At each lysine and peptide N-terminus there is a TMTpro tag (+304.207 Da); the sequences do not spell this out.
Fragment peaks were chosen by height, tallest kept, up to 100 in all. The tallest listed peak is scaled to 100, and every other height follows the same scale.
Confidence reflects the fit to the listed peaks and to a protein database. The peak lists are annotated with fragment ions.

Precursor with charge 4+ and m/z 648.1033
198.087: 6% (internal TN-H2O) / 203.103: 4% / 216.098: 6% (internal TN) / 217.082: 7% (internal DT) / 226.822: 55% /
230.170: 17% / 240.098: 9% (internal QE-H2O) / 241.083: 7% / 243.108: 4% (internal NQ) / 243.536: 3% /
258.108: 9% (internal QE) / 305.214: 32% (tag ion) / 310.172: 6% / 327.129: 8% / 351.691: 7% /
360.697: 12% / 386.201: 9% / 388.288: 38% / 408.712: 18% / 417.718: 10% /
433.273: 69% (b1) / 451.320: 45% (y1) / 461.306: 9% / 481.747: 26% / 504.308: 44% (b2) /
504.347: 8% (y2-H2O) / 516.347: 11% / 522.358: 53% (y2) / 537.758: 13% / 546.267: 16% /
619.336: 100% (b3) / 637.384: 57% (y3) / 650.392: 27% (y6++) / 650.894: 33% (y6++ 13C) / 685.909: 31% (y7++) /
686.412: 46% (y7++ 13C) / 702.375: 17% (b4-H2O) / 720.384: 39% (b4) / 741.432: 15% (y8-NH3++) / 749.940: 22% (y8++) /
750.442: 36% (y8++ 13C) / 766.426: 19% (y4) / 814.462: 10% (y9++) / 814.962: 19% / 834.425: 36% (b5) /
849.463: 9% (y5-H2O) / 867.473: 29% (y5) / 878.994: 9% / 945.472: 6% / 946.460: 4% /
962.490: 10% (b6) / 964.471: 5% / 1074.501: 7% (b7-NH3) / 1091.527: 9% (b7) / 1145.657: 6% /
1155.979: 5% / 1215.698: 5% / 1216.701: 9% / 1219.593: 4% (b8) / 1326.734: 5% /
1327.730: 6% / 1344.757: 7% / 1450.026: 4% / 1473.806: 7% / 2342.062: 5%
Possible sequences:
#1 QADTNQEQAKTEDAK | very strong, 99%
Mods: only the fixed ones
Explained intensity: 69%
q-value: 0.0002
Measured neutral mass: 2588.384 Da

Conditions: Digestion: trypsin. MS/MS acquired on Orbitrap Fusion Lumos.